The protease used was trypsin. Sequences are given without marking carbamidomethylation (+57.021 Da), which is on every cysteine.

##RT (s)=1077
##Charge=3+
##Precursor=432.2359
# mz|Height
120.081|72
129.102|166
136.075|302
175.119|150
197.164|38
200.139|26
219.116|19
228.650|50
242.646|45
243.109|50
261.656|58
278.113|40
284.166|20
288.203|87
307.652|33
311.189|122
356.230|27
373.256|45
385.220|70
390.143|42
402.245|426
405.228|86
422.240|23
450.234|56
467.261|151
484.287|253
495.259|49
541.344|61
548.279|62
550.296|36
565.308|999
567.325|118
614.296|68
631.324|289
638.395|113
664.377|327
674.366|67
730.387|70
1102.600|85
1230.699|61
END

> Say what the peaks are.
imm(Y) 136.075, y1 175.119, b4^2+ 242.646, internal-NQ 243.109, internal-YN 278.113, y2 288.203, b5-NH3^2+ 307.652, b3 356.230, y3-NH3 385.220, internal-NQM(+15.99) 390.143, y3 402.245, b4-NH3 467.261, b4 484.287, y4-NH3 548.279, y4 565.308, b5-CH4SO 567.325, b5-NH3 614.296, b5 631.324, y5 664.377, b6 730.387, y9-CH4SO 1102.600

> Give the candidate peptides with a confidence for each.
- KINQM(+15.99)VYNLR (99%)

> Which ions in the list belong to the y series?
y1, y2, y3, y4 and y5.

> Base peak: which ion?
m/z 565.308 is labelled y4, which refers to the last 4 residues (YNLR), charge 1+.

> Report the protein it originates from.
histidine kinase (SMACR_00616, A0A8S8ZHC5), residues 680 to 689.